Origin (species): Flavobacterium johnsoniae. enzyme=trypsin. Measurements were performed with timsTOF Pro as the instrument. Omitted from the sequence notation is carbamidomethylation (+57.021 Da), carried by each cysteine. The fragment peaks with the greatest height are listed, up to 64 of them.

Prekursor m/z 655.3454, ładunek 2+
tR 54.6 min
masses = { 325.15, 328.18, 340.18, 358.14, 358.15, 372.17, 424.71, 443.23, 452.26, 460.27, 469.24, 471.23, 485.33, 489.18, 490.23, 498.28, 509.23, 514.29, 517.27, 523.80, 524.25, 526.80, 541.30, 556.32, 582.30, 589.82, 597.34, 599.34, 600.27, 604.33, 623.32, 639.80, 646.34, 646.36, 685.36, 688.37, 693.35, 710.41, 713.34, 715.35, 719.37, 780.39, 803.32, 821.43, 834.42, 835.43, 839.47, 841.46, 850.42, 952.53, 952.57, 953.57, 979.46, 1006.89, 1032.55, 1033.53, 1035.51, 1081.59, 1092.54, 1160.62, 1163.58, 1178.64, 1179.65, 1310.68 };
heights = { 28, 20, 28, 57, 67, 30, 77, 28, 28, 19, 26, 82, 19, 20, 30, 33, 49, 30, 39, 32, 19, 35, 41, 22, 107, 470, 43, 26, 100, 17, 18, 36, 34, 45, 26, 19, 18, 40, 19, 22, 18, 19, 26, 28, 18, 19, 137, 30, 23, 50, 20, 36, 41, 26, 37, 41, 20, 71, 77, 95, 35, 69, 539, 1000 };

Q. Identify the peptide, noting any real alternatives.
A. MPEIELHELAK [very high, 99%]

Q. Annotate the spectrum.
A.
* 460.27 = y4
* 597.34 = y5
* 710.41 = y6
* 839.47 = y7
* 952.53 = y8
* 1081.59 = y9
* 541.30 = y9^2+
* 1178.64 = y10
* 589.82 = y10^2+
* 358.15 = b3
* 471.23 = b4
* 600.27 = b5
* 850.42 = b7
* 979.46 = b8
* 490.23 = b8^2+
* 1092.54 = b9
* 1163.58 = b10
* 582.30 = b10^2+
* 1160.62 = y10-H2O
* 443.23 = a4
* 646.34 = p-H2O^2+
* 340.18 = int(PEI)
* 719.37 = int(PEIELH)

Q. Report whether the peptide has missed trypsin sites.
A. Count: 0.

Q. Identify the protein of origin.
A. Predicted Fe2+/Mn2+ transporter, VIT1/CCC1 family (SAMN05444388_12513, A0A1M5W8G7), residues 89 to 99.

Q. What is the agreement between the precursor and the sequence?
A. Error +1.1 ppm vs. calculated m/z 655.3447.